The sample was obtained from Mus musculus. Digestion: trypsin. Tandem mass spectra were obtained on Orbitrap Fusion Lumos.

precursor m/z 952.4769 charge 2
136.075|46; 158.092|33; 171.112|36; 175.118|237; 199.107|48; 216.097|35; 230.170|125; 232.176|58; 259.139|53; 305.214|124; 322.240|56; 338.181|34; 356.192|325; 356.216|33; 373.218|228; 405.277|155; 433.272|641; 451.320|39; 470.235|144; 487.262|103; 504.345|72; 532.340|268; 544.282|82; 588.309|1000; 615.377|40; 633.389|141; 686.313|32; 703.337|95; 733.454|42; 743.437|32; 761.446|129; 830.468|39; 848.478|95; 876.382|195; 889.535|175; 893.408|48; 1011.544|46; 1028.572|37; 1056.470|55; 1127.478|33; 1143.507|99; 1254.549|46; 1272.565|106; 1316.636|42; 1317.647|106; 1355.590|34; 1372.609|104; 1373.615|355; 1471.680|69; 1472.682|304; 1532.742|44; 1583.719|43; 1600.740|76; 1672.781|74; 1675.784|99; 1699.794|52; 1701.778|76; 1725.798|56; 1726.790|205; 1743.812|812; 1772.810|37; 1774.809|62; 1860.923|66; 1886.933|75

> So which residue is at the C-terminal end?
Arginine, i.e. R.

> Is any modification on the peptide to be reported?
Yes; a TMTpro tag on the N-terminus and oxidation to kynurenine on W7.

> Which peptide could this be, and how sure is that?
[TMTpro]-QVTQSYW[Trp->Kynurenin]DTNPTR, probability 90%

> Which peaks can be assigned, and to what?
{"y1": 175.118, "y3": 373.218, "y4": 487.262, "y5": 588.309, "y6": 703.337, "y7": 893.408, "y8": 1056.470, "y9": 1143.507, "y11": 1372.609, "y12": 1471.680, "b1": 433.272, "b2": 532.340, "b3": 633.389, "b4": 761.446, "b5": 848.478, "b6": 1011.544, "b8": 1316.636, "y1-NH3": 158.092, "y2-NH3": 259.139, "y3-NH3": 356.192, "y4-NH3": 470.235, "y6-NH3": 686.313, "y7-NH3": 876.382, "y11-NH3": 1355.590, "b3-H2O": 615.377, "b4-H2O": 743.437, "b5-H2O": 830.468, "a1": 405.277, "a2": 504.345, "a4": 733.454, "internal PT-CO": 171.112, "internal PT": 199.107, "internal QS": 216.097, "imm. Y": 136.075, "tag ion": 305.214}